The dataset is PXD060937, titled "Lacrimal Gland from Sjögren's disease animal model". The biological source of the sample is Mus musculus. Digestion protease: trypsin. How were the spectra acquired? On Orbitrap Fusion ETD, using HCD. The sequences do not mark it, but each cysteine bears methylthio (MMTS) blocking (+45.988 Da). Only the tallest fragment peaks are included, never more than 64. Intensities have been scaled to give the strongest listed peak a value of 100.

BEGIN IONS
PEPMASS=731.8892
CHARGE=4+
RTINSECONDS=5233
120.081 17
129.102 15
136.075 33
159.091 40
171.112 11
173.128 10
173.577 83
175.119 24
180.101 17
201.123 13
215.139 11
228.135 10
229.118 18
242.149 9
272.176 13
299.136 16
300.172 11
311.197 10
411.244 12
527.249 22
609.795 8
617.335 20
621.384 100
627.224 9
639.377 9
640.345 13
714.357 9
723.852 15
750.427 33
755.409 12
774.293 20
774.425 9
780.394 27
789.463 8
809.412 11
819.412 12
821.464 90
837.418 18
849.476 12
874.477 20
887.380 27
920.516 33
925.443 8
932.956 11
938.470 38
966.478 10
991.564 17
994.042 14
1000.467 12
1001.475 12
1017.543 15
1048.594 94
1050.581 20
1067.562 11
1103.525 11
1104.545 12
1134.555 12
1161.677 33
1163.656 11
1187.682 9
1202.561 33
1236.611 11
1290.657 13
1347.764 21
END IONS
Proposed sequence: KLM(ox)DLYGTPSNIDIWLGAVAEPLVHR
Estimated probability: 99%
Share of listed intensity explained: 63% | Bond coverage: 15 of 25 | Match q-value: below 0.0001 | From protein: Lactoperoxidase (Lpo, Q5SW46) | Position in protein: 594-619 | Measured neutral mass: 2923.528 Da | Order taken from the database: K1-L5, P9-N11, I12-I14, P22-L23, V24-H25
Fragment assignments: 136.08 immonium Y | 159.09 immonium W | 171.11 LG internal | 175.12 y(1) | 201.12 DL-CO internal | 228.14 NI internal | 229.12 DL internal | 242.15 LGA internal | 272.18 IW-CO internal | 299.14 PSN internal | 300.17 IW internal | 311.20 y(5)^2+ | 411.24 y(3) | 527.25 PSNID internal | 609.80 b(11)-H2O^2+ | 617.34 b(5) | 621.38 y(5) | 723.85 b(13)-H2O^2+ | 750.43 y(6) | 780.39 b(6) | 819.41 b(7)-H2O | 821.46 y(7) | 837.42 b(7) | 920.52 y(8) | 938.47 b(8) | 991.56 y(9) | 994.04 y(18)^2+ | 1048.59 y(10) | 1104.55 b(10)-H2O | 1161.68 y(11) | 1236.61 b(11) | 1347.76 y(12)